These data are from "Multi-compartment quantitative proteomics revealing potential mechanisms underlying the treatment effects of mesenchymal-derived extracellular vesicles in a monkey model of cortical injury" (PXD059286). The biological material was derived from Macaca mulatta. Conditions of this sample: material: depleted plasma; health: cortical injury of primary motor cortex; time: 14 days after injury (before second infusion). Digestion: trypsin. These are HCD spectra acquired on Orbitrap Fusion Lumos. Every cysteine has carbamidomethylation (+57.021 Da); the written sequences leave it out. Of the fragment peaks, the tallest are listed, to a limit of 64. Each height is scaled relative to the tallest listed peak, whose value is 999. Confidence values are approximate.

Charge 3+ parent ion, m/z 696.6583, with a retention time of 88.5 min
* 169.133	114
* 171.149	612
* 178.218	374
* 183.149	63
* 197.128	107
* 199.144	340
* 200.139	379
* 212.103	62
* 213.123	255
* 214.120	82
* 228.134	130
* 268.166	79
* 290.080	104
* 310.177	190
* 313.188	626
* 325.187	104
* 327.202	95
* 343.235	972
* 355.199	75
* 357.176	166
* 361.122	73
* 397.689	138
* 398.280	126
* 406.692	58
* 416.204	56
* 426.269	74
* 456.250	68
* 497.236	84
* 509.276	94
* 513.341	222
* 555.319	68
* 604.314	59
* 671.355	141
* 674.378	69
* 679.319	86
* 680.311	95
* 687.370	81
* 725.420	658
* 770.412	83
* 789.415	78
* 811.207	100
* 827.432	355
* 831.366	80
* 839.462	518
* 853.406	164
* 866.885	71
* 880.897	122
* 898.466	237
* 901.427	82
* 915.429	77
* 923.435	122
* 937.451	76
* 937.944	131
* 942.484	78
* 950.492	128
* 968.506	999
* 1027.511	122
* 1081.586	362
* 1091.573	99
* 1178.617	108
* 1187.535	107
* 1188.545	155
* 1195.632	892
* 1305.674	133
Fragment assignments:
mz,ion
310.177,y2
770.412,y6
827.432,y7
898.466,y8
1027.511,y9
1187.535,y10
680.311,y12++
901.427,b8
1188.545,y10 M+1
Top hit: QEELQTTACEAGVDFVYK
Chance of being right: 0.90
Modified residues: only the fixed ones; Observed mass: 2086.953 Da